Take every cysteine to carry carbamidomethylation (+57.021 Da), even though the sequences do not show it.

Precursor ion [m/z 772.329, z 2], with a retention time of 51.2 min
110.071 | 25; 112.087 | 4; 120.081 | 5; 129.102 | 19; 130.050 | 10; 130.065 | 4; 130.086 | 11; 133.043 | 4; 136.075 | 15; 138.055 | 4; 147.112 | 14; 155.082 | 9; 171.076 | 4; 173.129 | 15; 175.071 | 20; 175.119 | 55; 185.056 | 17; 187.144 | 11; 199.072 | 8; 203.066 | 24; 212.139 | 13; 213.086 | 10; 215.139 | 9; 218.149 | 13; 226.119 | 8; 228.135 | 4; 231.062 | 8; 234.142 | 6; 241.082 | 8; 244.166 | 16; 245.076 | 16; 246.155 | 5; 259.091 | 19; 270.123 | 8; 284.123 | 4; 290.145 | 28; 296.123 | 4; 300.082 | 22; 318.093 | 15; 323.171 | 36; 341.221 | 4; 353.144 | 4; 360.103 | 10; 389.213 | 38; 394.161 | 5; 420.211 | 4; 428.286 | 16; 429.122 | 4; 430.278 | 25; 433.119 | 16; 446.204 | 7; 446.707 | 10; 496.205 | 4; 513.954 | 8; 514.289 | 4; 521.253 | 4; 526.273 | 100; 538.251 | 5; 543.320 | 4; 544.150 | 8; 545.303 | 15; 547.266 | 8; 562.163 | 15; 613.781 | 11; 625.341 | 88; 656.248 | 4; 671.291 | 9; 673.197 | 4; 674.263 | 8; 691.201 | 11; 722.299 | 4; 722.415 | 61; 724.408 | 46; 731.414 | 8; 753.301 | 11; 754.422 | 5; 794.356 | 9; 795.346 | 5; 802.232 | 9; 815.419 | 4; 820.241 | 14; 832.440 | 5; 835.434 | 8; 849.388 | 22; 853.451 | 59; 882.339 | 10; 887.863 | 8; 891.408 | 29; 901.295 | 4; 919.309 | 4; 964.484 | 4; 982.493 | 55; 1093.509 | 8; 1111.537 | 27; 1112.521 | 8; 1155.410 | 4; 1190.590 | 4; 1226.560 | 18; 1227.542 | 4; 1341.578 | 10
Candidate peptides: {"DSDDEEEVVHVDR": "very strong"}
Molecular formula: C61H94N18O29
Calculated mass: 1542.6434 Da
Taxon: Mus musculus
Order not fixed by the main ion series: D1-S2
Assignments: 175.119 y1 +R | 290.145 y2 +D | 389.213 y3 +V | 526.273 y4 +H | 625.341 y5 +V | 724.408 y6 +V | 853.451 y7 +E | 982.493 y8 +E | 1111.537 y9 +E | 1226.560 y10 +D | 613.781 y10++ | 1341.578 y11 +D | 671.291 y11++ | 203.066 b2 +DS | 318.093 b3 +D | 433.119 b4 +D | 562.163 b5 +E | 691.201 b6 +E | 820.241 b7 +E | 919.309 b8 +V | 835.434 y7-H2O | 964.484 y8-H2O | 547.266 y9-H2O++ | 185.056 b2-H2O | 300.082 b3-H2O | 544.150 b5-H2O | 673.197 b6-H2O | 802.232 b7-H2O | 901.295 b8-H2O | 175.071 a2 | 231.062 internal DD | 241.082 internal EE-H2O | 245.076 internal DE | 259.091 internal EE | 360.103 internal DDE | 110.071 imm. H | 112.087 imm. R-NH3
Further peaks fit a co-eluting peptide: ESPPQPPADDGAEEPGSETSDAK (3+), giving 147.112 y1 | 218.149 y2 | 420.211 y4 | 521.253 y5 | 794.356 y8 | 891.408 y9

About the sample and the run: The sample was prepared from Mus musculus. Experimental condition: genotype: wild type. The proteins were cleaved with trypsin. Recorded with HCD fragmentation (instrument: Q Exactive Plus).